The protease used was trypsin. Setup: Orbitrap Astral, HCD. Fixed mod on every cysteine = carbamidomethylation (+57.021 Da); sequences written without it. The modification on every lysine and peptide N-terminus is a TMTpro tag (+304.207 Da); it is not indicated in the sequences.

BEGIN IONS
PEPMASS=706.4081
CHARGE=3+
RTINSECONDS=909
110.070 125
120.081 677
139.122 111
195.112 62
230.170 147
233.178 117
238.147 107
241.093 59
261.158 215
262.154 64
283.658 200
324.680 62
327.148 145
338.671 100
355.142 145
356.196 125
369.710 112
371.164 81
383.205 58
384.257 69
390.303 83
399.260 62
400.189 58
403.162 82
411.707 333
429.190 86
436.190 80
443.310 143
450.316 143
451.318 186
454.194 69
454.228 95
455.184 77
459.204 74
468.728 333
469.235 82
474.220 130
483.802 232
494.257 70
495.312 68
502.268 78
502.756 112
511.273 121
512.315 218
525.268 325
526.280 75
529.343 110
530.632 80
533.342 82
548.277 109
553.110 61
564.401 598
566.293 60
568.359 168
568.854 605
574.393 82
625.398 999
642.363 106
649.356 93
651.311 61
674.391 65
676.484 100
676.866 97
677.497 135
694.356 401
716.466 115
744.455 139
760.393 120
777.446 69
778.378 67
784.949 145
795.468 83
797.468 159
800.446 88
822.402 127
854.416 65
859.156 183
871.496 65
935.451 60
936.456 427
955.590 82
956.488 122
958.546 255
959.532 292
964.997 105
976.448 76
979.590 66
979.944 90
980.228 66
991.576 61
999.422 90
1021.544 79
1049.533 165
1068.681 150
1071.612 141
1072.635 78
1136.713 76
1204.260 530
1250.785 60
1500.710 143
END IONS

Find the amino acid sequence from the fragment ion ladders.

Since the precursor at m/z 706.4081 has charge 3+, its neutral mass is 2116.202 Da.

y ions read from the C-terminal end; the starting point is water plus a proton (19.018):
y1 451.318: +432.300 = K(+304.21)
y2 564.401: +113.083 = L/I
y3 677.497: +113.096 = L/I
y5 955.590: +278.093 = possibly D + Y, or F + M, or M + M(+15.99)
y6 1068.681: +113.091 = L/I
Difference between MH+ and the last y ion: 1048.53 = a stretch of undetermined residues

Here is the b series, read from the N-terminus and starting from a proton (1.007):
b2 566.293: +565.286 = possibly C(+57.02) + T, or M(+15.99) + N, after taking off the terminal +304.21
b3 694.356: +128.063 = Q
b4 822.402: +128.046 = Q
b5 936.456: +114.054 = N
b6 1049.533: +113.077 = L/I

These steps get as far as <gap 565.286>QQNLL<gap 278.093>LLK, leaving the gaps open. Read L as L or I.

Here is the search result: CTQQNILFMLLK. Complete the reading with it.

Gap 565.286 -> [TMTpro]-C[Carbamidomethyl]T (565.285)
Gap 278.093 -> FM (278.109)
Its calculated mass is 2116.203 Da, and the precursor gives 2116.202.

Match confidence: near certain
What each peak is: 120.081 (Imm-F) | 371.164 (int(QQN)) | 451.318 (y1) | 548.277 (b2-H2O) | 564.401 (y2) | 566.293 (b2) | 677.497 (y3) | 694.356 (b3) | 822.402 (b4) | 936.456 (b5) | 955.590 (y5) | 1021.544 (a6) | 1049.533 (b6) | 1068.681 (y6)